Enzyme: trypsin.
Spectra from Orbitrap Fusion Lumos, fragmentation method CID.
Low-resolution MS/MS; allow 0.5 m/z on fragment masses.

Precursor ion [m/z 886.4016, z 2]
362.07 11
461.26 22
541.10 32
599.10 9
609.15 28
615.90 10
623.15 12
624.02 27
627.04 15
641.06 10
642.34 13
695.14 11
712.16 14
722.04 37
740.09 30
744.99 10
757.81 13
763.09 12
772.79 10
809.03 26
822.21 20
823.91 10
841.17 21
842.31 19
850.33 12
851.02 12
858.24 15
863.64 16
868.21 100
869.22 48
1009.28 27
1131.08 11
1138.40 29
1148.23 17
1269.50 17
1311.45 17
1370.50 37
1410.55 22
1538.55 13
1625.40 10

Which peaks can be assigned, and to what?
362.07 [y3 +QSK]; 461.26 [y4 +V]; 624.02 [y5 +Y]; 695.14 [y6 +A]; 1009.28 [y9 +EAN]; 1138.40 [y10 +E]; 1269.50 [y11 +M]; 1370.50 [y12 +T]; 858.24 [y15++ +MNV]; 763.09 [b7]; 1148.23 [b11]; 1311.45 [b12 +Y]; 1410.55 [b13 +V]; 1538.55 [b14 +Q]; 1625.40 [b15 +S]; 744.99 [b7-H2O]

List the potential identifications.
GMNVTMEEANAYVQSK
Conf.: confident, 99%
Next best: n/a

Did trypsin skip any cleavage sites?
It has none.

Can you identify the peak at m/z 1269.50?
The annotation at m/z 1269.50 is y11, which stands for the last 11 residues (MEEANAYVQSK), charge 1+.

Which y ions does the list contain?
y3, y4, y5, y6, y9, y10, y11, y12 and y15.